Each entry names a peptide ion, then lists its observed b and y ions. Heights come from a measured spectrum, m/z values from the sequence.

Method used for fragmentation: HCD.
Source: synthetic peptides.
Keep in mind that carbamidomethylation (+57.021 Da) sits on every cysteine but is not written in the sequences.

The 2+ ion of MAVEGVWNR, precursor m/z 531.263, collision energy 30
[175.119,6%] y1
[203.085,72%] b2
[289.162,6%] y2
[302.153,22%] b3
[430.225,7%] y7 2+
[431.196,4%] b4
[475.241,28%] y3
[488.217,3%] b5
[574.310,9%] y4
[631.331,90%] y5
[760.374,100%] y6
[859.442,67%] y7
[930.479,33%] y8

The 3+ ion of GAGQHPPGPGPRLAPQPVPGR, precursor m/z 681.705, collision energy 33
[129.066,2%] b2
[175.119,3%] y1
[186.087,2%] b3
[329.193,3%] y3
[451.205,18%] b5
[525.314,3%] y5
[548.258,2%] b6
[647.344,1%] b14 2+
[671.391,2%] y13 2+
[699.902,5%] y14 2+
[748.428,21%] y15 2+
[750.426,4%] y7
[759.900,1%] b16 2+
[796.955,100%] y16 2+
[857.960,2%] b18 2+
[865.484,10%] y17 2+

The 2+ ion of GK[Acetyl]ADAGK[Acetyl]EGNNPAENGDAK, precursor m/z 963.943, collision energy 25
[147.113,9%] y1
[218.150,33%] y2
[228.134,45%] b2
[299.171,38%] b3
[390.198,37%] y4
[414.198,28%] b4
[485.235,33%] b5
[504.241,47%] y5
[542.257,7%] b6
[633.284,30%] y6
[712.362,37%] b7
[801.374,100%] y8
[814.861,8%] y16 2+
[841.405,52%] b8
[850.380,35%] y17 2+
[915.417,29%] y9
[1029.460,9%] y10
[1086.481,73%] y11
[1126.512,51%] b11
[1215.524,67%] y12
[1294.602,9%] b13
[1385.629,11%] y13
[1423.645,24%] b14
[1442.651,51%] y14
[1513.688,23%] y15
[1537.688,10%] b15
[1628.715,11%] y16

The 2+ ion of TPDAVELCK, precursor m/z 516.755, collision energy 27
[147.113,8%] y1
[199.108,16%] b2
[307.143,6%] y2
[314.135,8%] b3
[385.172,10%] b4
[420.228,7%] y3
[466.231,100%] y8 2+
[484.240,6%] b5
[549.270,17%] y4
[613.283,6%] b6
[648.339,19%] y5
[719.376,14%] y6
[834.403,39%] y7
[931.455,7%] y8

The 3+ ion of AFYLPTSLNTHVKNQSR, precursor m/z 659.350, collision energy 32
[175.119,3%] y1
[219.113,25%] b2
[262.151,1%] y2
[382.176,28%] b3
[390.210,2%] y3
[434.741,1%] y7 2+
[485.265,1%] y8 2+
[495.260,4%] b4
[504.252,5%] y4
[542.286,3%] y9 2+
[598.828,3%] y10 2+
[632.347,10%] y5
[642.344,12%] y11 2+
[692.868,11%] y12 2+
[693.361,7%] b6
[731.416,7%] y6
[741.395,100%] y13 2+
[797.937,12%] y14 2+
[868.475,7%] y7
[879.468,6%] y15 2+
[969.522,4%] y8
[1083.565,6%] y9
[1196.649,1%] y10
[1283.682,2%] y11
[1481.782,1%] y13

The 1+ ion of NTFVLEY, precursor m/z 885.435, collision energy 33
[182.081,4%] y1
[216.098,57%] b2
[311.124,4%] y2
[363.166,100%] b3
[424.208,3%] y3
[462.235,48%] b4
[575.319,5%] b5

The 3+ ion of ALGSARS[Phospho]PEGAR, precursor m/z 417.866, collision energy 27
[175.119,3%] y1
[185.128,10%] b2
[303.178,4%] y3
[462.208,4%] y8 2+
[505.724,7%] y9 2+
[529.273,13%] y5
[534.235,100%] y10 2+
[590.777,8%] y11 2+

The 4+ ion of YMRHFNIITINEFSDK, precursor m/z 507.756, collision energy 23
[147.113,9%] y1
[248.624,2%] y4 2+
[262.140,6%] y2
[349.172,50%] y3
[370.167,14%] y6 2+
[425.195,8%] b6 2+
[481.737,47%] b7 2+
[496.240,46%] y4
[538.279,42%] b8 2+
[588.803,100%] b9 2+
[625.283,34%] y5
[645.345,12%] b10 2+
[647.338,7%] y11 2+
[702.366,17%] b11 2+
[739.326,40%] y6
[766.888,8%] b12 2+
[962.466,6%] b7
[1075.551,2%] b8

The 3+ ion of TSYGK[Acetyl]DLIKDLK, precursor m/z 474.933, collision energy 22
[147.113,1%] y1
[189.087,20%] b2
[260.197,19%] y2
[503.319,1%] y4
[507.813,2%] y8 2+
[536.324,25%] y9 2+
[582.301,10%] b10 2+
[617.856,100%] y10 2+
[661.372,24%] y11 2+